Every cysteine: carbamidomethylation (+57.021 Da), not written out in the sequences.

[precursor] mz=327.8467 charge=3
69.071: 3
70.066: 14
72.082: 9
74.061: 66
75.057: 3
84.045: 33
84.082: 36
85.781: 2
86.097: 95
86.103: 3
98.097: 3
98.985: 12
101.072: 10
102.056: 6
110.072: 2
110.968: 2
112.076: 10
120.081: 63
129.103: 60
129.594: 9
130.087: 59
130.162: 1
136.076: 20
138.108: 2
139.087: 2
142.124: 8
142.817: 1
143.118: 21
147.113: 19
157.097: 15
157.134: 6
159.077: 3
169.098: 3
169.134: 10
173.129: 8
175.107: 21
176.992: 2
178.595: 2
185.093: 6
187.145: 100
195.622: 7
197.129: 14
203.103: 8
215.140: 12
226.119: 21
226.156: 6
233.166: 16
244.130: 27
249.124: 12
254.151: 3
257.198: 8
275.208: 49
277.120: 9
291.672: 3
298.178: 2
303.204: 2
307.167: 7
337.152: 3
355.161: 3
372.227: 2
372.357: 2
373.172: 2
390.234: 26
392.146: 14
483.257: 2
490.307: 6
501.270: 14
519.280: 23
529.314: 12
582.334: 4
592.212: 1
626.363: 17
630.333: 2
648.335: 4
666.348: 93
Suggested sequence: TTIFEDKK - 99%
PTMs: none | Molecular formula: C44H72N10O15 | Theoretical neutral mass: 980.5179 Da | Precursor error: +0.4 ppm | Matched intensity: 76% | Backbone bonds with an ion: 6 of 7 | Protein match: Peptidase M20 dimerisation domain-containing protein (BJF96_g7025, A0A2J8DQE1) | Observed mass: 980.518 Da | Order taken from the database: none
Assigned peaks:
| m/z | ion |
|---|---|
| 147.113 | y1+ |
| 74.061 | y1++ |
| 275.208 | y2+ |
| 138.108 | y2++ |
| 390.234 | y3+ |
| 195.622 | y3++ |
| 519.280 | y4+ |
| 666.348 | y5+ |
| 203.103 | b2+ |
| 129.103 | y1-H2O+ |
| 130.087 | y1-NH3+ |
| 257.198 | y2-H2O+ |
| 129.594 | y2-NH3++ |
| 372.227 | y3-H2O+ |
| 501.270 | y4-H2O+ |
| 648.335 | y5-H2O+ |
| 185.093 | b2-H2O+ |
| 298.178 | b3-H2O+ |
| 175.107 | a2+ |
| 187.145 | internal TI-CO |
| 197.129 | internal TI-H2O |
| 215.140 | internal TI |
| 244.130 | internal DK |
| 249.124 | internal FE-CO |
| 277.120 | internal FE |
| 355.161 | internal EDK-H2O |
| 373.172 | internal EDK |
| 392.146 | internal FED |
| 84.045 | Imm-E-H2O |
| 84.082 | Imm-K-NH3 |
| 86.097 | Imm-L/I |
| 102.056 | Imm-E |
| 120.081 | Imm-F |

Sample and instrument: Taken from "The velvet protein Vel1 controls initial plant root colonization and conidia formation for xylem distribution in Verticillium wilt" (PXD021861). The sample was sourced from Verticillium dahliae JR2. Peptides were generated by digestion with trypsin. MS/MS acquired on Q Exactive HF. Processing: isotope clusters collapsed and converted to charge 1; other peaks left as measured.